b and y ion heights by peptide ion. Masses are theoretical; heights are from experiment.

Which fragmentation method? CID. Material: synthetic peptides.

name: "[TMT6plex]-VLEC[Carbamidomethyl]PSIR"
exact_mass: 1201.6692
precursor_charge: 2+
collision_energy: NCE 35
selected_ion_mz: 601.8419
ions:
  175.12: 100  # y1
  288.20: 40  # y2
  329.24: 420  # b1
  375.24: 10  # y3
  437.73: 30  # y7^2
  442.32: 250  # b2
  472.29: 200  # y4
  571.37: 999  # b3
  632.32: 959  # y5
  731.40: 589  # b4
  761.36: 280  # y6
  828.45: 20  # b5
  874.45: 809  # y7
  915.48: 340  # b6
  1028.56: 270  # b7

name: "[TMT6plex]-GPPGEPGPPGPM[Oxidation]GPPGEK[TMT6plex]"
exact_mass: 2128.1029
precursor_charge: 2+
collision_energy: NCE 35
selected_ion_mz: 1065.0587
ions:
  376.28: 120  # y1
  384.24: 30  # b2
  505.32: 20  # y2
  538.32: 80  # b4
  562.34: 30  # y3
  654.84: 70  # y11^2
  659.39: 90  # y4
  667.36: 999  # b5
  683.36: 10  # y12^2
  731.88: 140  # y13^2
  756.45: 290  # y5
  764.41: 40  # b6
  813.47: 240  # y6
  821.44: 270  # b7
  824.91: 30  # y15^2
  918.49: 100  # b8
  921.97: 649  # y17^2
  1015.54: 20  # b9
  1072.56: 60  # b10
  1114.58: 40  # y9
  1211.63: 70  # y10
  1308.68: 180  # y11
  1316.65: 70  # b12
  1365.70: 20  # y12
  1373.67: 90  # b13
  1462.76: 519  # y13
  1470.72: 10  # b14
  1745.87: 10  # y16
  1753.84: 50  # b17
  1842.93: 20  # y17

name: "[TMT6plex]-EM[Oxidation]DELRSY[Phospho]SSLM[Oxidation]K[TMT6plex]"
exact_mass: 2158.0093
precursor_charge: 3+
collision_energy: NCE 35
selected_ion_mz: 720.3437
ions:
  318.70: 20  # y3^2
  359.21: 150  # b1
  376.28: 380  # y1
  506.25: 60  # b2
  510.26: 669  # b6^2
  523.31: 190  # y2
  527.25: 10  # y6^2
  553.77: 90  # b7^2
  570.76: 20  # y7^2
  621.28: 999  # b3
  636.40: 130  # y3
  648.81: 410  # y8^2
  675.29: 260  # b8^2
  705.36: 839  # y9^2
  723.43: 60  # y4
  750.32: 869  # b4
  762.32: 360  # b10^2
  769.88: 669  # y10^2
  810.46: 240  # y5
  818.86: 170  # b11^2
  827.39: 80  # y11^2
  863.40: 190  # b5
  892.38: 270  # b12^2
  900.91: 280  # y12^2
  1019.50: 20  # b6
  1053.49: 70  # y6
  1140.52: 260  # y7

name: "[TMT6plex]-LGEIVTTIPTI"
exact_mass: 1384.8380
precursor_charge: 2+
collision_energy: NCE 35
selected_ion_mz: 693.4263
ions:
  233.15: 20  # y2
  330.20: 519  # y3
  443.29: 20  # y4
  529.32: 60  # b3
  642.40: 10  # b4
  645.38: 20  # y6
  741.47: 20  # b5
  842.52: 10  # b6
  943.57: 30  # b7
  1056.65: 999  # b8

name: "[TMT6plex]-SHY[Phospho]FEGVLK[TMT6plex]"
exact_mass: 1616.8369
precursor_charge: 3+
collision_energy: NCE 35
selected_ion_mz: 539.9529
ions:
  349.15: 130  # b3^2
  376.28: 539  # y1
  422.68: 270  # b4^2
  454.26: 90  # b2
  461.28: 10  # y6^2
  487.20: 809  # b5^2
  489.36: 999  # y2
  515.72: 829  # b6^2
  565.25: 460  # b7^2
  588.43: 110  # y3
  621.79: 140  # b8^2
  645.45: 370  # y4
  697.29: 60  # b3
  774.49: 80  # y5
  844.36: 30  # b4
  921.56: 20  # y6
  973.40: 20  # b5
  1030.42: 30  # b6
  1129.49: 10  # b7

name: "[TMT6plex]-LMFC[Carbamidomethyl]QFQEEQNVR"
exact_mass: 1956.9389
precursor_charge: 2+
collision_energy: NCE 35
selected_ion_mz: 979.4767
ions:
  274.19: 10  # y2
  343.25: 539  # b1
  388.23: 90  # y3
  474.29: 799  # b2
  516.29: 509  # y4
  621.36: 500  # b3
  645.33: 629  # y5
  742.83: 40  # y11^2
  774.37: 430  # y6
  781.39: 410  # b4
  808.35: 30  # y12^2
  902.43: 370  # y7
  909.45: 769  # b5
  1049.50: 599  # y8
  1056.52: 629  # b6
  1177.56: 420  # y9
  1184.58: 609  # b7
  1313.62: 739  # b8
  1337.59: 849  # y10
  1442.66: 589  # b9
  1484.66: 889  # y11
  1570.72: 140  # b10
  1615.70: 999  # y12
  1684.77: 130  # b11
  1783.83: 250  # b12

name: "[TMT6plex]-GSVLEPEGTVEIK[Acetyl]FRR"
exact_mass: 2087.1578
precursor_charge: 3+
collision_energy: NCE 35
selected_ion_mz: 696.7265
ions:
  287.19: 30  # b1
  374.22: 80  # b2
  381.24: 210  # y5^2
  445.76: 80  # y6^2
  473.29: 240  # b3
  478.29: 30  # y3
  495.30: 20  # y7^2
  545.82: 30  # y8^2
  574.33: 450  # y9^2
  586.38: 350  # b4
  638.85: 30  # y10^2
  648.39: 50  # y4
  687.38: 999  # y11^2
  715.42: 979  # b5
  751.90: 20  # y12^2
  761.48: 40  # y5
  805.95: 10  # b13^2
  808.44: 110  # y13^2
  812.47: 20  # b6
  857.98: 60  # y14^2
  890.52: 30  # y6
  901.49: 100  # y15^2
  941.51: 200  # b7
  957.53: 519  # b15^2
  989.59: 10  # y7
  998.54: 30  # b8
  1099.58: 30  # b9
  1147.66: 20  # y9
  1198.65: 20  # b10
  1327.69: 60  # b11
  1440.78: 10  # b12